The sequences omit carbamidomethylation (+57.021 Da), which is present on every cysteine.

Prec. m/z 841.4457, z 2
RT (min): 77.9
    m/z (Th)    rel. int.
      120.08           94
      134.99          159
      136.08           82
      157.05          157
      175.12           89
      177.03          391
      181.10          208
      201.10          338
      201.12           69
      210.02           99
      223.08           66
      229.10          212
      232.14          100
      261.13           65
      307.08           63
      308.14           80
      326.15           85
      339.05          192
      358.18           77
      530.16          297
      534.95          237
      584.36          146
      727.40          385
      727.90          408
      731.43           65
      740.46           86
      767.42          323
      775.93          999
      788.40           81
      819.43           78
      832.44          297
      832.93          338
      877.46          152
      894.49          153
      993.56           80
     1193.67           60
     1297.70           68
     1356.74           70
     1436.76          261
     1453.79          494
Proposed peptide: MPPYTVVYFPVRGR (0.99)
PTMs: none; Theoretical neutral mass: 1680.8810 Da; Precursor mass error: -2.5 ppm; Bonds covered: 10 of 13; Protein match: Glutathione S-transferase P (GSTP1, P09211); Measured neutral mass: 1680.877 Da
Identified fragments: Imm-F (120.08), Imm-Y (136.08), y1 (175.12), a2 (201.10), internal-TV (201.12), b2 (229.10), y2 (232.14), internal-PY (261.13), b3-H2O (308.14), b3 (326.15), internal-PPY (358.18), y5 (584.36), y12 2+ (727.40), y12 2+ M+1 (727.90), y6 (731.43), y13-NH3 2+ (767.42), y13 2+ (775.93), b7 (788.40), prec-H2O 2+ (832.44), prec-NH3 2+ (832.93), y7-NH3 (877.46), y7 (894.49), y8 (993.56), y10 (1193.67), y11 (1356.74), y12-NH3 (1436.76), y12 (1453.79)

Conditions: This sample is of Homo sapiens origin. Peptides were generated by digestion with trypsin. Peptides were fragmented with HCD.